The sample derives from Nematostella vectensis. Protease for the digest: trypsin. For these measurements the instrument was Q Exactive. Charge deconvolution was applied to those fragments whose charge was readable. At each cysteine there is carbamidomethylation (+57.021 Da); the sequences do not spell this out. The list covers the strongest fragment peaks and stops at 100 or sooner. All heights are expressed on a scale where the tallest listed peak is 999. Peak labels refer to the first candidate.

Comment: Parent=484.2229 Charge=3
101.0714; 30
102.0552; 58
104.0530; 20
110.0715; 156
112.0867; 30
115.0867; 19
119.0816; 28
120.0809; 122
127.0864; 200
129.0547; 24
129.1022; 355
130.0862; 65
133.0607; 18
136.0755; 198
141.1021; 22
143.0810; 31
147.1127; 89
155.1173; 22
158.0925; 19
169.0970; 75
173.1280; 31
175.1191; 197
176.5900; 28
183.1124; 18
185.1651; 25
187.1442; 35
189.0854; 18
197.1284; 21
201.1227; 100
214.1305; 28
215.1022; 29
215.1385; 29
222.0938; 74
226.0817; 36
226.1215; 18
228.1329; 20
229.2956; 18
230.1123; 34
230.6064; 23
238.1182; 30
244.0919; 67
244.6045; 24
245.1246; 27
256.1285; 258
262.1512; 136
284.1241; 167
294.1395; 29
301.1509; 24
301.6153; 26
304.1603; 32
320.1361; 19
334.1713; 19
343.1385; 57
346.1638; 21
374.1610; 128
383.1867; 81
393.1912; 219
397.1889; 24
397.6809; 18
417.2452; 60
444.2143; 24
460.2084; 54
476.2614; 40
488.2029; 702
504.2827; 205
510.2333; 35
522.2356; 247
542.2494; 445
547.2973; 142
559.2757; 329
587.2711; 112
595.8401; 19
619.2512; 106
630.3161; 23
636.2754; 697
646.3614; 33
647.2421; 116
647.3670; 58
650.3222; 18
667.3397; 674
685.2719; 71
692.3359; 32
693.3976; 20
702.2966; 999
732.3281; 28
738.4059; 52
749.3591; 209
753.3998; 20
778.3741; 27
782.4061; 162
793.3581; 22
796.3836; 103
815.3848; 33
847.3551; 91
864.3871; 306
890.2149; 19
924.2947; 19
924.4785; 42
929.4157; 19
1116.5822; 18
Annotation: {"y1 +R": 175.1191, "y2 +S": 262.1512, "y3 +M": 393.1912, "y4 +E": 522.2356, "y5 +N": 636.2754, "y6 +I": 749.3591, "y7 +D": 864.3871, "b2 +RG": 214.1305, "b3 +C": 374.1610, "b4 +N": 488.2029, "b4 2+": 244.6045, "b5 +V": 587.2711, "b5 2+": 294.1395, "b6 +D": 702.2966, "b7 +I": 815.3848, "b8 +N": 929.4157, "y1-NH3": 158.0925, "y2-NH3": 245.1246, "y5-NH3": 619.2512, "y6-NH3": 732.3281, "y7-NH3": 847.3551, "b6-NH3": 685.2719, "b6-NH3 2+": 343.1385, "a3": 346.1638, "a4": 460.2084, "a5": 559.2757, "VD internal": 215.1022, "NE-H2O internal": 226.0817, "IN internal": 228.1329, "NE internal": 244.0919, "imm E": 102.0552, "imm M": 104.0530, "imm R-NH3": 112.0867}
Sequence: RGCNVDINEMSR [0.99]
Modified residues: only the fixed ones
Calculated monoisotopic mass: 1449.6453 Da
Share of listed intensity explained: 50%
Bond coverage: 10 of 11
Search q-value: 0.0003
Source protein: Coronin (NEMVEDRAFT_v1g12130, A7SAI2)
Organism: Nematostella vectensis